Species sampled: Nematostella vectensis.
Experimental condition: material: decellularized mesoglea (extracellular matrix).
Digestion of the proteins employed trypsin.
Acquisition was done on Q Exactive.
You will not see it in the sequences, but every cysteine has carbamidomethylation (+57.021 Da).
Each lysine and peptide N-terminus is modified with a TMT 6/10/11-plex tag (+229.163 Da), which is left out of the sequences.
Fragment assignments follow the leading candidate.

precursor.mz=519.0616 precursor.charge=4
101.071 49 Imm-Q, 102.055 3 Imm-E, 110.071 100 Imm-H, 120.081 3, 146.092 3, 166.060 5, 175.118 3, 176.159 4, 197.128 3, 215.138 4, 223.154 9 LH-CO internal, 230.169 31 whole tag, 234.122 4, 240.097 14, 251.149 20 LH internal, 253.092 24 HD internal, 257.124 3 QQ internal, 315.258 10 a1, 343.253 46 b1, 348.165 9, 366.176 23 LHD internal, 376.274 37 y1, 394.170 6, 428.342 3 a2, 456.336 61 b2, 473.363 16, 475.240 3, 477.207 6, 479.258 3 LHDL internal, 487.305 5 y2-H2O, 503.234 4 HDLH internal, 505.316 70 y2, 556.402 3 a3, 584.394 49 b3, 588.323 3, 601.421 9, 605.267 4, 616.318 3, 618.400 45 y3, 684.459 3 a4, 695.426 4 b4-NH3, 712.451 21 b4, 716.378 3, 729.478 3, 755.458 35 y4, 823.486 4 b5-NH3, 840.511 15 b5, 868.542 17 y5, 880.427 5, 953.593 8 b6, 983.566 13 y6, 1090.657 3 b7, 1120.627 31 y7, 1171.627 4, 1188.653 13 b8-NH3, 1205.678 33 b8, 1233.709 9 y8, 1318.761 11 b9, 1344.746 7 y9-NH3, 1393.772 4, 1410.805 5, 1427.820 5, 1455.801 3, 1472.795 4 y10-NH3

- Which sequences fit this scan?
  ILQQQLHDLHLEK, probability 99%

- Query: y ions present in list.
  y1, y2, y3, y4, y5, y6, y7 and y8.

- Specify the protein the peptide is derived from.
  Dynactin subunit 2 (NEMVEDRAFT_v1g242304, A7S251), residues 143 to 155.

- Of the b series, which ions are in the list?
  b1, b2, b3, b4, b5, b6, b7, b8 and b9.